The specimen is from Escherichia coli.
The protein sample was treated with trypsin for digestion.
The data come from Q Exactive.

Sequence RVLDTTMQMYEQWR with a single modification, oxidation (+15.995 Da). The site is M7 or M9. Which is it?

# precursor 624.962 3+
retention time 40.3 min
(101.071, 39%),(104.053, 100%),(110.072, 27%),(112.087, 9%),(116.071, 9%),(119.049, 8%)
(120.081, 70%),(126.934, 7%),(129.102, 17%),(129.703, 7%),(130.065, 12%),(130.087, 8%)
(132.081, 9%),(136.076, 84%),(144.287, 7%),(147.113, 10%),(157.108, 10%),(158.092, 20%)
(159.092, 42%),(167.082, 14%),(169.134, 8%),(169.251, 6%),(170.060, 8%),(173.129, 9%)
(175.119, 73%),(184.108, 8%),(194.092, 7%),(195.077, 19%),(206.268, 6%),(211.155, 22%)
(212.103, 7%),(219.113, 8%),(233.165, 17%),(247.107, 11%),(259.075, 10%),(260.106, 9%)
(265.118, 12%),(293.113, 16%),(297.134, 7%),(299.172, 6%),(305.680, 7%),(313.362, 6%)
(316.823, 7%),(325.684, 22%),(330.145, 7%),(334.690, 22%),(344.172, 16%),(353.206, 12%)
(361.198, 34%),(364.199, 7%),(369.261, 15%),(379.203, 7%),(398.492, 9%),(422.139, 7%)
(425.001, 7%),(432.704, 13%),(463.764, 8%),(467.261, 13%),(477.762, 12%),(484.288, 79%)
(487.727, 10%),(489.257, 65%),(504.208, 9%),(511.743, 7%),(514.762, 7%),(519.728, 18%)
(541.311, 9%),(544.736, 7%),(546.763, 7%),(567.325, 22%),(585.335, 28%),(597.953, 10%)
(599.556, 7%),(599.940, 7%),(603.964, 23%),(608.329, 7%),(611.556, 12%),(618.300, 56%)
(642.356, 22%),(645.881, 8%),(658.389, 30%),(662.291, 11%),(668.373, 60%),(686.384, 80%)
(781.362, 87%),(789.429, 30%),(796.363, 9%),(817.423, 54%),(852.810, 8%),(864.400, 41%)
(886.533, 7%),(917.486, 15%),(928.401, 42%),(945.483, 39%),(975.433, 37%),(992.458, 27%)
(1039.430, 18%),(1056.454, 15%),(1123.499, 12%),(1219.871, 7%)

The modification is assigned to M9: RVLDTTMQM(ox)YEQWR. b7 at 817.423, y6 at 928.401 and b8 at 945.483 can be explained by M9 but not by M7.

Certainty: 99%
Matched peaks:
101.071	Imm-Q
104.053	Imm-M
112.087	Imm-R-NH3
120.081	b2-NH3²⁺
136.076	Imm-Y
157.108	y1-H2O
158.092	y1-NH3
159.092	Imm-W
175.119	y1
260.106	int(MQ)
265.118	int(YE-CO)
293.113	int(YE)
334.690	b6-H2O²⁺
344.172	y2-NH3
361.198	y2
369.261	b3
467.261	b4-NH3
484.288	b4
489.257	y3
519.728	y7-H2O²⁺
546.763	b9²⁺
567.325	b5-H2O
585.335	b5
618.300	y4
658.389	a6
668.373	b6-H2O
686.384	b6
781.362	y5
789.429	a7
817.423	b7
864.400	y6-CH4SO
917.486	a8
928.401	y6
945.483	b8
992.458	y7-CH4SO
1039.430	y7-NH3
1056.454	y7
1123.499	y8-CH4SO